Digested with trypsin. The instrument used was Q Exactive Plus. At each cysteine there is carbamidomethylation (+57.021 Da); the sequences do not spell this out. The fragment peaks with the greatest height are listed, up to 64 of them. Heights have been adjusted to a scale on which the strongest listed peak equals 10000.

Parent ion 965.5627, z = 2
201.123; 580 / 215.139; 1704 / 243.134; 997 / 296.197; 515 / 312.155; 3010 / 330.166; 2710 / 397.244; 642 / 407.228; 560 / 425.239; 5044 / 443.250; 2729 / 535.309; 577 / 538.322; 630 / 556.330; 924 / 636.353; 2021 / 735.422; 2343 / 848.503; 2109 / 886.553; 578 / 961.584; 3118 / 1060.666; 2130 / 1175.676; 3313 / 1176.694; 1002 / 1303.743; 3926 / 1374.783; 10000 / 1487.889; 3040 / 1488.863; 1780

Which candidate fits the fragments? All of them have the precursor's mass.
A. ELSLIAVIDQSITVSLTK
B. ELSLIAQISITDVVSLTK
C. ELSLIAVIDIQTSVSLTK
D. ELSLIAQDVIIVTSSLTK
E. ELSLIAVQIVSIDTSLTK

The peptide is ELSLIAQDVIIVTSSLTK (D).

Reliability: 99%
Matched peaks:
1374.78 → y13
425.24 → b4-H2O
1303.74 → y12
1175.68 → y11
961.58 → y9
1487.89 → y14
312.16 → b3-H2O
443.25 → b4
330.17 → b3
735.42 → y7
1060.67 → y10
848.50 → y8
636.35 → y6
215.14 → a2
243.13 → b2
556.33 → b5
538.32 → b5-H2O
201.12 → int. LS
535.31 → y5